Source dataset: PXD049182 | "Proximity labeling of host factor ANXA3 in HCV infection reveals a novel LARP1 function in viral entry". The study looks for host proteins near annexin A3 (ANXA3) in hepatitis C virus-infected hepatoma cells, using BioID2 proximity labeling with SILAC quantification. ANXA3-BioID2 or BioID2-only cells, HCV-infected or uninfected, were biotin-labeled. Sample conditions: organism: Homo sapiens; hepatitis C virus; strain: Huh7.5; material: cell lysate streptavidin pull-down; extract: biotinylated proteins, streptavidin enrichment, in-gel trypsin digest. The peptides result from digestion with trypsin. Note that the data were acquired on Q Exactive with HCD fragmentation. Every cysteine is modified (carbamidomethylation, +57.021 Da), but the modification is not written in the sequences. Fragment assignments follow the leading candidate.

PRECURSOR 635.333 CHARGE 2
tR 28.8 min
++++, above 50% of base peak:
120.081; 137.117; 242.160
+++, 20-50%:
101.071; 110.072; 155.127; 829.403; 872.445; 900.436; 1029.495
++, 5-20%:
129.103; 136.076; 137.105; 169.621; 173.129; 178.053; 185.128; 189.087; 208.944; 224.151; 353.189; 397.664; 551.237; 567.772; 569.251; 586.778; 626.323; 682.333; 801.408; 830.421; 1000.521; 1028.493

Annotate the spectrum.
  155.127 y1
  242.160 y2
  569.251 b5
  682.333 b6
  829.403 b7
  900.436 b8
  1028.493 b9
  137.117 y1-18
  224.151 y2-18
  353.189 y3-17
  551.237 b5-18
  801.408 a7
  872.445 a8
  626.323 precursor-18^2+
  101.071 Q immonium
  120.081 F immonium

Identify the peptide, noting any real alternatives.
ASR(+10)DEIFAQSK(+8)
Match confidence: 99%
Alternative assignments: -

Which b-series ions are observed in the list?
b5, b6, b7, b8 and b9.

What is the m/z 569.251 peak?
The peak at m/z 569.251 is the ion b5, which here means the first 5 residues (ASRDE), charge 1+.